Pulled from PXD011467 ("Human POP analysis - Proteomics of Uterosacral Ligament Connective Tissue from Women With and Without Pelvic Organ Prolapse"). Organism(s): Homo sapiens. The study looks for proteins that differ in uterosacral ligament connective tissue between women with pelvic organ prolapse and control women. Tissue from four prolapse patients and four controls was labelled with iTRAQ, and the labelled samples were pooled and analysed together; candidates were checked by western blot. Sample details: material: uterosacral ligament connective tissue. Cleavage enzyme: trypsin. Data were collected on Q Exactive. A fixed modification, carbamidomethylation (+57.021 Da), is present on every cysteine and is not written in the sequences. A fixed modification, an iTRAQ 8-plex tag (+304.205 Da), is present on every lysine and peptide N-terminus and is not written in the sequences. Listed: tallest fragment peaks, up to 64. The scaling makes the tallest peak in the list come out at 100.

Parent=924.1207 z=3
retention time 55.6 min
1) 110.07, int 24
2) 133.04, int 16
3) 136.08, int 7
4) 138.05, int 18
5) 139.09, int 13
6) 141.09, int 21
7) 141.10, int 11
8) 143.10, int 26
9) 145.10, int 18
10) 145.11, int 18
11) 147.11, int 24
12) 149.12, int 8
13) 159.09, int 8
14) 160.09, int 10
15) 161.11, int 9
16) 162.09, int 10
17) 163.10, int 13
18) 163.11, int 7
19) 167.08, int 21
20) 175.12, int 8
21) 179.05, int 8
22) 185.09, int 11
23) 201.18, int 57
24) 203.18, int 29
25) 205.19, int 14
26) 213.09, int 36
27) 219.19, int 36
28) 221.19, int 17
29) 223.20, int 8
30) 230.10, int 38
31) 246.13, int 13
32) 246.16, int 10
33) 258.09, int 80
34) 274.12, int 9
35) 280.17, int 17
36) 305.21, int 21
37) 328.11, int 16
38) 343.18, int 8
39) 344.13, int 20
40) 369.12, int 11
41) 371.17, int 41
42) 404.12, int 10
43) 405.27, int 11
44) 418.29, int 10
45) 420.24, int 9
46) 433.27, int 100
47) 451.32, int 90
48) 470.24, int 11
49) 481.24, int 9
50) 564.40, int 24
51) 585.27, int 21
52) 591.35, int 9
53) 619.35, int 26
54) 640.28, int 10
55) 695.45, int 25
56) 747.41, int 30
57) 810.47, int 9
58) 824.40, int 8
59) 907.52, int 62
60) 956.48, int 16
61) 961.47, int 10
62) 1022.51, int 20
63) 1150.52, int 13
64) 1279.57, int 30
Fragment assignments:
- 451.32: y1
- 564.40: y2
- 695.45: y3
- 810.47: y4
- 907.52: y5
- 433.27: b1
- 619.35: b2
- 747.41: b3
- 1150.52: b6
- 1279.57: b7
- 405.27: a1
- 591.35: a2
- 328.11: int(DPD)
- 344.13: int(PDM)
- 371.17: int(PCL)
- 404.12: int(QCD)
- 470.24: int(PCLV)
- 585.27: int(PCLVD)
- 133.04: immonium C(cam)
- 159.09: immonium W
- 305.21: tag ion
Top hit: QWQCDQEPCLVDPDMIK
Match probability: 0.99
Could also be: n/a
Modified residues: only the fixed ones | Error: +0.6 ppm | Bond coverage: 10 of 16 | Protein: Tubulointerstitial nephritis antigen-like (TINAGL1, Q9GZM7) | Taxon: Homo sapiens | Precursor neutral mass: 2769.340 Da | Stretches of unproven order: C4-Q6, P8-D12